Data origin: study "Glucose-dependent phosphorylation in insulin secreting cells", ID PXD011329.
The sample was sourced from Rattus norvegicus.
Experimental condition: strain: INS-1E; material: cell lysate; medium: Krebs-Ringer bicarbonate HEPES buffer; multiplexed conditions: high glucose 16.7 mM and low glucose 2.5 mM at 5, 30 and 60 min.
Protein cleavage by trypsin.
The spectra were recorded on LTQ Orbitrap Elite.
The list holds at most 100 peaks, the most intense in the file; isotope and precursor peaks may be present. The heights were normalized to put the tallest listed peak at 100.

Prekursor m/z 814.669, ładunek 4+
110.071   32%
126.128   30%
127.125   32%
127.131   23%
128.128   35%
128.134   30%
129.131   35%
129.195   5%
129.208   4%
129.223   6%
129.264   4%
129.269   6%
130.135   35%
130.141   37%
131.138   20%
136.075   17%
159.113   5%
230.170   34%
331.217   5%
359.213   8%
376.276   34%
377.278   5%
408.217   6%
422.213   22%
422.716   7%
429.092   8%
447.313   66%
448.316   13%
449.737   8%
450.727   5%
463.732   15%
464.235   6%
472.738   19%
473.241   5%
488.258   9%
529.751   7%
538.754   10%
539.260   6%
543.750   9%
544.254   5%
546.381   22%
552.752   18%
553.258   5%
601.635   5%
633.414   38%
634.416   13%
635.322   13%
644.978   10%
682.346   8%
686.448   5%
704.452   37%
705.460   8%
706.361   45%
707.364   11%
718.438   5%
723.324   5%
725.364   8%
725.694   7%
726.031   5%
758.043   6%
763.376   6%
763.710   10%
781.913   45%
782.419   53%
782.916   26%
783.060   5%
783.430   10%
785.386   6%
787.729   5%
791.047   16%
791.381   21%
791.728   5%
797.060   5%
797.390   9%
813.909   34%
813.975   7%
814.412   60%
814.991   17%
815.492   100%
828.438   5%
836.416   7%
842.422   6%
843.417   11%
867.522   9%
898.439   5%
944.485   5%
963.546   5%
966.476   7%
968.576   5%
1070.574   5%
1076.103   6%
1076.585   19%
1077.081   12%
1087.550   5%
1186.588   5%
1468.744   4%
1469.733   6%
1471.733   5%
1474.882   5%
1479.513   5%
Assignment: [TMT6plex]-EEFAHTC[Carbamidomethyl]PEDK[TMT6plex]EIENTYASVAK[TMT6plex]
Assignment confidence: 99%
PTMs: a TMT 6/10/11-plex tag on the N-terminus, carbamidomethylation on C7, a TMT 6/10/11-plex tag on K11 and a TMT 6/10/11-plex tag on K22; Calculated mass: 3254.6374 Da; Backbone bonds with an ion: 20 of 21; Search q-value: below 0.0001; Protein: Chloride intracellular channel protein 2 (Clic2, Q5M883); Position in protein: 223-244; Neutral mass: 3254.647 Da; Order not shown by the fragments: P8-E9
Fragment annotation: 376.276: y(1); 447.313: y(2); 546.381: y(3); 633.414: y(4); 704.452: y(5); 867.522: y(6); 968.576: y(7); 963.546: y(13)(2+); 1076.585: y(15)(2+); 359.213: b(1); 488.258: b(2); 635.322: b(3); 706.361: b(4); 843.417: b(5); 422.213: b(5)(2+); 944.485: b(6); 472.738: b(6)(2+); 552.752: b(7)(2+); 723.324: b(10)(2+); 601.635: b(11)(3+); 966.476: b(12)(2+); 682.346: b(13)(3+); 1087.550: b(14)(2+); 725.364: b(14)(3+); 763.376: b(15)(3+); 797.060: b(16)(3+); 686.448: y(5)-18; 463.732: b(6)-18(2+); 543.750: b(7)-18(2+); 1186.588: b(16)-17(2+); 331.217: a(1); 828.438: internal-PEDK[TMT6plex]E; 110.071: H immonium; 136.075: Y immonium; 230.170: whole tag; 126.128: tag reporter; 127.125: tag reporter; 127.131: tag reporter; 128.128: tag reporter; 128.134: tag reporter; 129.131: tag reporter; 130.135: tag reporter; 130.141: tag reporter; 131.138: tag reporter; 377.278: y(1) isotope; 422.716: b(5)(2+) isotope; 448.316: y(2) isotope; 464.235: b(6)-18(2+) isotope; 473.241: b(6)(2+) isotope; 544.254: b(7)-18(2+) isotope; 553.258: b(7)(2+) isotope; 634.416: y(4) isotope; 705.460: y(5) isotope; 707.364: b(4) isotope; 725.694: b(14)(3+) isotope; 726.031: b(14)(3+) 2nd isotope; 763.710: b(15)(3+) isotope; 797.390: b(16)(3+) isotope; 1077.081: y(15)(2+) isotope